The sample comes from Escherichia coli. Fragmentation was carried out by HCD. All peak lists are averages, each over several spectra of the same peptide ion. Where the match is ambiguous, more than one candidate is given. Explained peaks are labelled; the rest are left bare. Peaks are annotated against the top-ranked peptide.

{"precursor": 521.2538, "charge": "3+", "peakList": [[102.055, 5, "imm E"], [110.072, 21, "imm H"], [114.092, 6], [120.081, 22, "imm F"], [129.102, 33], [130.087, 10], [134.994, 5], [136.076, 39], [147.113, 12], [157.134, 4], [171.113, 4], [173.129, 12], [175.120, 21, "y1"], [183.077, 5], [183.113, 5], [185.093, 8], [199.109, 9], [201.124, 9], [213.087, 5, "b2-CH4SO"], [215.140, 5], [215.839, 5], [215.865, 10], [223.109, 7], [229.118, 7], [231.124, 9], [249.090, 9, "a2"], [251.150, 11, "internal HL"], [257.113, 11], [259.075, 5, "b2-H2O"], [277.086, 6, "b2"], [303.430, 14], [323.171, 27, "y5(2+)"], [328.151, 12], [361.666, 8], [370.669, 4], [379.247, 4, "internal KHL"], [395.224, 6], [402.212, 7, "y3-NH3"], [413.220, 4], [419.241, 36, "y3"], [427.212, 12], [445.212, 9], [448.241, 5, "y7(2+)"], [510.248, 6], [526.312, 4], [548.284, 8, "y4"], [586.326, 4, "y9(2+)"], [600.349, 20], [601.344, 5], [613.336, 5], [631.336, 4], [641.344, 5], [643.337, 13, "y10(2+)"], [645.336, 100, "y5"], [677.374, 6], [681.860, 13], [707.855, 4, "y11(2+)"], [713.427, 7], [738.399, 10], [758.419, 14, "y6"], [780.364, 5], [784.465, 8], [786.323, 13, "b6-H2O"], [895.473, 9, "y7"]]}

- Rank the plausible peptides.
  M(+15.99)ENF(+0.98)KHLPEPFR
Assignment confidence: 99%

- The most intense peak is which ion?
  Peak m/z 645.336 -> y5: the last 5 residues (PEPFR), charge 1+.

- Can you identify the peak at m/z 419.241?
  Identity of m/z 419.241: y3 - the last 3 residues (PFR), charge 1+.

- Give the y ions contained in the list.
  y1, y3, y4, y5, y6, y7, y9, y10 and y11.